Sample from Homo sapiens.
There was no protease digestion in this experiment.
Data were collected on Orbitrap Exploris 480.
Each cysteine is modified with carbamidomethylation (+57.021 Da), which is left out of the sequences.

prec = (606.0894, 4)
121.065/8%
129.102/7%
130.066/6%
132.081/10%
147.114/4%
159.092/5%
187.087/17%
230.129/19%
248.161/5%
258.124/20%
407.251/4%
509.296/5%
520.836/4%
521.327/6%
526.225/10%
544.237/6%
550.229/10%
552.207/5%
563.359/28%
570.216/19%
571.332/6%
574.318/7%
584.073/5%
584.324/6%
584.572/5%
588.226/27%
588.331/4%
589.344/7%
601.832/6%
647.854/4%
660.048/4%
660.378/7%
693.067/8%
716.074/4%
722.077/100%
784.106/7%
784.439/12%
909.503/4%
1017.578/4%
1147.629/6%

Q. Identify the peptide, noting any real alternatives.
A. AWSVARLSQKFPKAEFVEVTK
Conf.: confident
Runners-up: n/a

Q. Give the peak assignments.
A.
* 147.114 = y1+
* 248.161 = y2+
* 1147.629 = y10+
* 574.318 = y10++
* 647.854 = y11++
* 584.324 = y15+++
* 660.048 = y17+++
* 693.067 = y18+++
* 722.077 = y19+++
* 784.106 = y20+++
* 588.331 = y20++++
* 258.124 = b2+
* 784.439 = b7+
* 129.102 = y1-H2O+
* 230.129 = a2+
* 601.832 = p-NH3++++
* 159.092 = Imm-W
* 660.378 = y17+++ M+1